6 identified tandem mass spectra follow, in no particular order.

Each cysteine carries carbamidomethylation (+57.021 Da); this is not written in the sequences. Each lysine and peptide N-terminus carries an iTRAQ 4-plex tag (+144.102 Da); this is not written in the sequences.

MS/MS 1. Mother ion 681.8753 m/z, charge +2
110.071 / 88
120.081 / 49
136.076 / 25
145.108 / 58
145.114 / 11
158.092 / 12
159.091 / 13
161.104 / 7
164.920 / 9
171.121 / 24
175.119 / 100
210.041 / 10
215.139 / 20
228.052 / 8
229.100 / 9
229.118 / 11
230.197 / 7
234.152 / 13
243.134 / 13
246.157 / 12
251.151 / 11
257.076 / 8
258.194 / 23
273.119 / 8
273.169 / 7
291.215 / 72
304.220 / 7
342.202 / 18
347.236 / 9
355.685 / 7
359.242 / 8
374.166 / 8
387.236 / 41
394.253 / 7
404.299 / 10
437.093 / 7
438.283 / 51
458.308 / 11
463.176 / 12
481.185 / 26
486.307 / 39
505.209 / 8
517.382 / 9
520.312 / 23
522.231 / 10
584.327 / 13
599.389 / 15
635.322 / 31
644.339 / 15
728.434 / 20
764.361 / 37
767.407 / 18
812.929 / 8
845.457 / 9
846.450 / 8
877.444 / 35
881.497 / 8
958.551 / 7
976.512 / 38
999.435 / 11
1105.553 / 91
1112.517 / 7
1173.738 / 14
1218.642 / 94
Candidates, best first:
1. IEVIEIMTDR, 0.99
Matched intensity: 44%; Backbone bonds with an ion: 7 of 9; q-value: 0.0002
Assigned peaks: 145.11: tag ion, 158.09: y(1)-NH3, 175.12: y(1), 230.20: a(1), 258.19: b(1), 273.12: y(2)-NH3, 342.20: internal EVI, 359.24: a(2), 374.17: y(3)-NH3, 387.24: b(2), 458.31: a(3), 486.31: b(3), 505.21: y(4)-NH3, 522.23: y(4), 599.39: b(4), 635.32: y(5), 728.43: b(5), 764.36: y(6), 877.44: y(7), 976.51: y(8), 1105.55: y(9)

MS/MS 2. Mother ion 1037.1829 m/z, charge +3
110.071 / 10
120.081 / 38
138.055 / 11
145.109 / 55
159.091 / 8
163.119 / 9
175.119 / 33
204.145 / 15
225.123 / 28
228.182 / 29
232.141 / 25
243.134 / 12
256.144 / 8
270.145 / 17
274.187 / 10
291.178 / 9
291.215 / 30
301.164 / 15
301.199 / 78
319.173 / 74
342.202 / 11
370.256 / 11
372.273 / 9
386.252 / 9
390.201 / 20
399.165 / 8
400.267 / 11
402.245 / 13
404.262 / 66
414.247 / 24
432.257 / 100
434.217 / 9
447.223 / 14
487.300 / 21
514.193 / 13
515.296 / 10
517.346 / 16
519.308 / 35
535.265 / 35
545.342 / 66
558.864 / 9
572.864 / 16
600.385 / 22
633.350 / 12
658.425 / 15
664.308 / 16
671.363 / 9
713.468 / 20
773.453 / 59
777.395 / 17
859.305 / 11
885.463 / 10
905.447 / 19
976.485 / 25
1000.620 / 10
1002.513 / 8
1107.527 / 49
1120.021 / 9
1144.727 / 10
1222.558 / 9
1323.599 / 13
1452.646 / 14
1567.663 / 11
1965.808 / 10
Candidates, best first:
1. SSILLDVKPWDDETDMAQLETCVR, 0.99
Matched intensity: 70%; Backbone bonds with an ion: 20 of 23; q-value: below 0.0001
Assigned peaks: 145.11: tag ion, 159.09: Imm-W, 175.12: y(1), 204.15: a(1), 225.12: internal LE-H2O, 232.14: b(1), 243.13: internal LE, 274.19: y(2), 291.18: a(2), 301.16: b(2)-H2O, 319.17: b(2), 342.20: internal LLD, 370.26: internal KP, 372.27: internal VK, 399.17: internal PWD, 404.26: a(3), 414.25: b(3)-H2O, 432.26: b(3), 434.22: y(3), 487.30: internal DVK, 514.19: internal PWDD, 517.35: a(4), 535.27: y(4), 545.34: b(4), 572.86: b(8)(2+), 600.39: internal LDVK, 658.43: b(5), 664.31: y(5), 671.36: internal KPWD, 773.45: b(6), 777.40: y(6), 885.46: b(13)-NH3(2+), 905.45: y(7), 976.49: y(8), 1107.53: y(9), 1144.73: b(8), 1222.56: y(10), 1323.60: y(11), 1452.65: y(12), 1567.66: y(13)

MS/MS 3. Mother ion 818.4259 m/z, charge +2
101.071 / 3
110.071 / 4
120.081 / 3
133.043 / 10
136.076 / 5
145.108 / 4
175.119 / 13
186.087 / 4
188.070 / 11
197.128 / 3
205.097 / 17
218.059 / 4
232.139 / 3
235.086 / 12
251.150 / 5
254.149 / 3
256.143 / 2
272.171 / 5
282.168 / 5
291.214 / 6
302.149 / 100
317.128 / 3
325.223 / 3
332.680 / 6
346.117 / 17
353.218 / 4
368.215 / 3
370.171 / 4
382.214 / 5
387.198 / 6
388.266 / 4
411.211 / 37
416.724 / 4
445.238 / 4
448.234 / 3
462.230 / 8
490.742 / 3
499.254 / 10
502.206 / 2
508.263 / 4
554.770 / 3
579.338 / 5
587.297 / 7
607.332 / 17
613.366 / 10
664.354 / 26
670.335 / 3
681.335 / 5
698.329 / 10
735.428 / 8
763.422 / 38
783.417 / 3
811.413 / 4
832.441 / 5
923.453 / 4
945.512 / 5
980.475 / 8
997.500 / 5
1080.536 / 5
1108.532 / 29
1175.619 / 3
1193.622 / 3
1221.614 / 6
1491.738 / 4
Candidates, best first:
1. STSFNVQDLLPDR, 0.90
Matched intensity: 9%; Backbone bonds with an ion: 5 of 12; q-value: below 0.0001
Assigned peaks: 101.07: Imm-Q, 120.08: Imm-F, 145.11: tag ion, 175.12: y(1), 232.14: b(1), 370.17: y(3)-NH3, 387.20: y(3), 613.37: y(5), 681.34: b(5)

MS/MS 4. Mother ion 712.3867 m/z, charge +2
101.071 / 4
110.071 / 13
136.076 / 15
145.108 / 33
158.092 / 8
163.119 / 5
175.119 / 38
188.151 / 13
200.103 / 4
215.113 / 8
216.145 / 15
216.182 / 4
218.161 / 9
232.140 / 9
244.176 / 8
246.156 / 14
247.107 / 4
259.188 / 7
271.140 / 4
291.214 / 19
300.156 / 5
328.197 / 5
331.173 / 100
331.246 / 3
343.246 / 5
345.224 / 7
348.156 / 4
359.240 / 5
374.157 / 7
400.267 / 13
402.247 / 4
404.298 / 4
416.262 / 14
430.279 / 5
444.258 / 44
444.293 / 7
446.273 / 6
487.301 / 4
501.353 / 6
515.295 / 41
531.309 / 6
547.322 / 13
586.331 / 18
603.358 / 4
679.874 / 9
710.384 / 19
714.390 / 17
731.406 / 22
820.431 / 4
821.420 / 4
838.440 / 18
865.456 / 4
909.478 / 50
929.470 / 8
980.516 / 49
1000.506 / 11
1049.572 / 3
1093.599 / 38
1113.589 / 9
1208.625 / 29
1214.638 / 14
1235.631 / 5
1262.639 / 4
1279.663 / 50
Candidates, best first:
1. ADLAAQYTTIGR, 0.99
Matched intensity: 68%; Backbone bonds with an ion: 11 of 11; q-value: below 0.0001
Assigned peaks: 101.07: Imm-Q, 136.08: Imm-Y, 145.11: tag ion, 158.09: y(1)-NH3, 175.12: y(1), 188.15: a(1), 200.10: internal AQ, 215.11: y(2)-NH3, 216.15: b(1), 232.14: y(2), 271.14: internal AAQ, 300.16: internal DLA, 328.20: y(3)-NH3, 331.17: b(2), 345.22: y(3), 416.26: a(3), 444.26: b(3), 446.27: y(4), 487.30: a(4), 515.30: b(4), 547.32: y(5), 586.33: b(5), 710.38: y(6), 714.39: b(6), 820.43: y(7)-H2O, 821.42: y(7)-NH3, 838.44: y(7), 909.48: y(8), 980.52: y(9), 1093.60: y(10), 1208.63: y(11)

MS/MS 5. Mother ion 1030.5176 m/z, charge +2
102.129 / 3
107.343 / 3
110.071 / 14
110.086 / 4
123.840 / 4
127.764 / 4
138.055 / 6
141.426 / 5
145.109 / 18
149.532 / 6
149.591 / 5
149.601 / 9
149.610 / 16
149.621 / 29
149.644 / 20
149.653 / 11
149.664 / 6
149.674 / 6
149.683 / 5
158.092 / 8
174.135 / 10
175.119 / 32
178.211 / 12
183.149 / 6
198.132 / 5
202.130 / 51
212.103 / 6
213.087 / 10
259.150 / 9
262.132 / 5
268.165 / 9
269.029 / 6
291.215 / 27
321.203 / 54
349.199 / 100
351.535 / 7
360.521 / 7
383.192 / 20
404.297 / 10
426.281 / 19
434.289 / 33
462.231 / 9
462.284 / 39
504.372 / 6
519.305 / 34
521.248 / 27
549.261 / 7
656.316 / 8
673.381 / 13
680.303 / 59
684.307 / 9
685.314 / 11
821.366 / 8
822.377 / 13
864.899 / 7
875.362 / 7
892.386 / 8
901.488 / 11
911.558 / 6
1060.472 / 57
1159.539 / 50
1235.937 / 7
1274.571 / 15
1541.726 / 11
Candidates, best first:
1. GFIGPGIDVPAPDMSTGER, 0.99
Matched intensity: 64%; Backbone bonds with an ion: 13 of 18; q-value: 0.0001
Assigned peaks: 145.11: tag ion, 158.09: y(1)-NH3, 174.14: a(1), 175.12: y(1), 202.13: b(1), 212.10: internal GPG, 213.09: internal PD, 268.17: internal IGP, 321.20: a(2), 349.20: b(2), 383.19: internal PGID, 434.29: a(3), 462.23: y(4), 462.28: b(3), 519.31: b(4), 549.26: y(5), 673.38: b(6), 680.30: y(6), 875.36: y(8)-NH3, 892.39: y(8), 901.49: b(8), 1060.47: y(10), 1159.54: y(11), 1274.57: y(12), 1541.73: y(15)

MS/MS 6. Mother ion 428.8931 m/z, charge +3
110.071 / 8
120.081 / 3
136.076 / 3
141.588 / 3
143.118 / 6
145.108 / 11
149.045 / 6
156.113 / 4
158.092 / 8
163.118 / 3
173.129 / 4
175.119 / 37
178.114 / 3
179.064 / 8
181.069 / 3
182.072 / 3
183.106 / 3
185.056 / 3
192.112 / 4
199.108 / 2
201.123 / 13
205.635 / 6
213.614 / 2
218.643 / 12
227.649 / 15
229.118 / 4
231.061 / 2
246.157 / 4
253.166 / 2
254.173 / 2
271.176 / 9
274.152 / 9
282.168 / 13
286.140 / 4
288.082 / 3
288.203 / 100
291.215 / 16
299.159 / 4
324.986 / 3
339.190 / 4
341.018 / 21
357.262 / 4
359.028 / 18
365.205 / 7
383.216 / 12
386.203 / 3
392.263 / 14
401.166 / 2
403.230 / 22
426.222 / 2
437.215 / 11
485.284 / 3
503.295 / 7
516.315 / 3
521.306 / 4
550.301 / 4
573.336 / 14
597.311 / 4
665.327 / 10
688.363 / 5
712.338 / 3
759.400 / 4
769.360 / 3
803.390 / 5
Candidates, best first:
1. HTVDDGLDIR, 0.99
Matched intensity: 59%; Backbone bonds with an ion: 9 of 9; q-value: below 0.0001
Assigned peaks: 110.07: Imm-H, 141.59: b(1)(2+), 145.11: tag ion, 158.09: y(1)-NH3, 173.13: internal TV-CO, 175.12: y(1), 183.11: b(2)-H2O(2+), 192.11: b(2)(2+), 201.12: internal TV, 229.12: internal LD, 231.06: internal DD, 254.17: a(1), 271.18: y(2)-NH3, 282.17: b(1), 286.14: internal DGL, 288.08: internal DDG, 288.20: y(2), 299.16: b(4)(2+), 365.21: b(2)-H2O, 383.22: b(2), 386.20: y(3)-NH3, 401.17: internal DDGL, 403.23: y(3), 516.32: y(4), 573.34: y(5), 597.31: b(4), 688.36: y(6), 712.34: b(5), 769.36: b(6), 803.39: y(7)

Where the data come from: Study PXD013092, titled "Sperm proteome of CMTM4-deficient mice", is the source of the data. The biological material was derived from Mus musculus. Recorded for this sample: material: sperm; itraq mix: Cmtm4 knockout and wild type. Enzyme used for proteolysis: trypsin. Spectrometer: Q Exactive.